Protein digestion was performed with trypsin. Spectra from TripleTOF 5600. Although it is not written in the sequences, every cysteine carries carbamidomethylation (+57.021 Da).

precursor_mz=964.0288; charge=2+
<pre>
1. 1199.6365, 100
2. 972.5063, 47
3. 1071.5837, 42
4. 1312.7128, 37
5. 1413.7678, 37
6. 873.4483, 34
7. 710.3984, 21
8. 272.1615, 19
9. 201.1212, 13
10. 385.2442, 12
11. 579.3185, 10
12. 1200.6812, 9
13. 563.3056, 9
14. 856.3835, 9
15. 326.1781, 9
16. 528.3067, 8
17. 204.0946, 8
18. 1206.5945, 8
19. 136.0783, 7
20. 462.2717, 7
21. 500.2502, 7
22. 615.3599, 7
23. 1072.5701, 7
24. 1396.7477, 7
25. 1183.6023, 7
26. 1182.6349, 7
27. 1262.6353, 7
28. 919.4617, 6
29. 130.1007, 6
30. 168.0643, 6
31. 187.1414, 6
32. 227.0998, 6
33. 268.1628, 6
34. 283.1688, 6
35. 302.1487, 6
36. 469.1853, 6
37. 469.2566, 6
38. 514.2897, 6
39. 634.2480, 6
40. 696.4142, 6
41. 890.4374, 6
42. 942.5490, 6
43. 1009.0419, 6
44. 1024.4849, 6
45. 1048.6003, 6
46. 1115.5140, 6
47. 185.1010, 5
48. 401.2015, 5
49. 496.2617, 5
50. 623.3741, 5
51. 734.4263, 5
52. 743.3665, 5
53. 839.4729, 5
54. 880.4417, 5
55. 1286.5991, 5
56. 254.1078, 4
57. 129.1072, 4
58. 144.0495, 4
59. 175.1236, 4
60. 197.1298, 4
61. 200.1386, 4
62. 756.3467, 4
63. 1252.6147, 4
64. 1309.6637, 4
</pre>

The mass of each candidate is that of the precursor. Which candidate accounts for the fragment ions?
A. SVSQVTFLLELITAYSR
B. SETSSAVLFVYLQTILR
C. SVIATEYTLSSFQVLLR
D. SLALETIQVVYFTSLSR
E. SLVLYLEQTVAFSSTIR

Answer: D, SLALETIQVVYFTSLSR. Compare the matched b and y ions: 0 for A, 0 for B, 0 for C, 12 for D and 2 for E.

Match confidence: 99%
Interpreted peaks:
imm. Y: 136.0783
b2: 201.1212
b3: 272.1615
b4: 385.2442
y4: 462.2717
b5: 514.2897
y5: 563.3056
b7-H2O: 710.3984
y7: 873.4483
y8: 972.5063
y9: 1071.5837
y10-NH3: 1182.6349
y10: 1199.6365
y11: 1312.7128
y12-NH3: 1396.7477
y12: 1413.7678